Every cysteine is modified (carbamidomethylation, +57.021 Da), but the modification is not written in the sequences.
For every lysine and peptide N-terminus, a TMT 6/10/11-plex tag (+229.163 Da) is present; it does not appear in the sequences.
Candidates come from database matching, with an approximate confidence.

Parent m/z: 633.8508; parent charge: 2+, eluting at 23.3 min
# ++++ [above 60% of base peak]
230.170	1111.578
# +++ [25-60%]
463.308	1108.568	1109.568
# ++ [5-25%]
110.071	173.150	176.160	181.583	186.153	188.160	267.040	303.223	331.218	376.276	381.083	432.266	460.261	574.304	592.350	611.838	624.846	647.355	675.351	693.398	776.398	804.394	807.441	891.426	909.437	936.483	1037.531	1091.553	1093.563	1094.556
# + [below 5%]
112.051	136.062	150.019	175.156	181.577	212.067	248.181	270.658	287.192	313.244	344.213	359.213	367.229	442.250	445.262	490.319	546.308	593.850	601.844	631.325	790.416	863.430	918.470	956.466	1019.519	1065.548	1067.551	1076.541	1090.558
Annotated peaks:
ion	m/z
whole tag	230.170
a1+	303.223
b1+	331.218
y1+	376.276
a2+	432.266
b2-H2O+	442.250
b2+	460.261
y2+	463.308
a3+	546.308
b3+	574.304
y3+	592.350
precursor-H2O++	624.846
a4+	647.355
b4+	675.351
y4+	693.398
a5+	776.398
y5-NH3+	790.416
b5+	804.394
y5+	807.441
a6+	863.430
b6+	891.426
y6-H2O+	918.470
y6+	936.483
Peptide candidates: {"TENTESK": 0.99}
Modified residues: only the fixed ones
Molecular formula: C47[13C]8H93N11[15N]2O20
Monoisotopic mass: 1265.6869 Da
Backbone bonds with an ion: 6 of 6
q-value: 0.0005
Protein: Nucleoside transporter 2 (PF3D7_0824400, Q8IB78)
Protein positions: 310-316
Organism: Plasmodium falciparum
Precursor neutral mass: 1265.687 Da
Order taken from the database: none

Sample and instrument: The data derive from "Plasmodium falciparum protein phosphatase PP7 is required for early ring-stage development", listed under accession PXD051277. Source organism: Plasmodium falciparum 3D7. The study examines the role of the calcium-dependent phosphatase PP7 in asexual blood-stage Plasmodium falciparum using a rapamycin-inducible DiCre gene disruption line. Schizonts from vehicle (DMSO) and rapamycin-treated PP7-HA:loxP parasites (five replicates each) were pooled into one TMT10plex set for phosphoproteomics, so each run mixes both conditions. Experimental condition: strain: 3D7 DiCre PP7-HA:loxP; material: schizonts (saponin-lysed parasite pellet); medium: RPMI 1640 with Albumax II in human erythrocytes; extract: SMOAC phosphopeptide enrichment, basic reversed-phase fractionation; tmt channels: vehicle (DMSO) vs rapamycin-induced PP7 disruption, 5 each; fraction: fraction 4. The digesting enzyme was trypsin. Mass spectrometer Orbitrap Eclipse, fragmentation HCD.